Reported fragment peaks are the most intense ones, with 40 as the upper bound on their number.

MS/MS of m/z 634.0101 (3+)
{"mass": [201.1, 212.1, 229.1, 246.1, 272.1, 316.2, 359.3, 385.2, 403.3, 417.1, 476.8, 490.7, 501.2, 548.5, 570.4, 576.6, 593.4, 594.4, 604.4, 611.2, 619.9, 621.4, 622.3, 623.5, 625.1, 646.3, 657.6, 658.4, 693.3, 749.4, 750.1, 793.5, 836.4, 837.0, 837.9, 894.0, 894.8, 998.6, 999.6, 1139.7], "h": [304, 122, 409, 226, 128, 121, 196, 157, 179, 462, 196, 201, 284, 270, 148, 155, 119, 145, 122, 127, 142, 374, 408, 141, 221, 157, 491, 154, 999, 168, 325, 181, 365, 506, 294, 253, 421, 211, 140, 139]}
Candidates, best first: {"LDSSLAWEPIRDSALVK": "99%"}
Cleavages seen: 9 of 16 | Organism: Arabidopsis thaliana | Neutral mass: 1899.008 Da | Order taken from the database: W7-E8, P9-A14, V16-K17
Annotation: 201.1: a(2); 229.1: b(2); 246.1: y(2); 316.2: b(3); 359.3: y(3); 385.2: b(4)-H2O; 657.6: y(11)++; 693.3: y(12)++; 749.4: y(13)++; 836.4: y(15)++; 894.0: y(16)++; 998.6: y(9); 999.6: y(9) isotope

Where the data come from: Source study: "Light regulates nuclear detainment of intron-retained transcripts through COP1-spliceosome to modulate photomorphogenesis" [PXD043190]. The sample is from Arabidopsis thaliana. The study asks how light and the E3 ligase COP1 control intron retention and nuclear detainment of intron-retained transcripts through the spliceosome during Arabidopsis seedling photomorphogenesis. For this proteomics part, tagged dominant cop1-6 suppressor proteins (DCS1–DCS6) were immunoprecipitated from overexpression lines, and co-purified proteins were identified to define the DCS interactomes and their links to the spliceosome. Experimental condition: genotype: DCS6 overexpression (YFP tag); treatment: immunoprecipitation bait DCS6 (YFP tag). Peptides were produced with trypsin as the protease. The instrument was Orbitrap Fusion, and the fragmentation method was HCD. Fragments were measured at unit resolution, so match them within 0.5 m/z.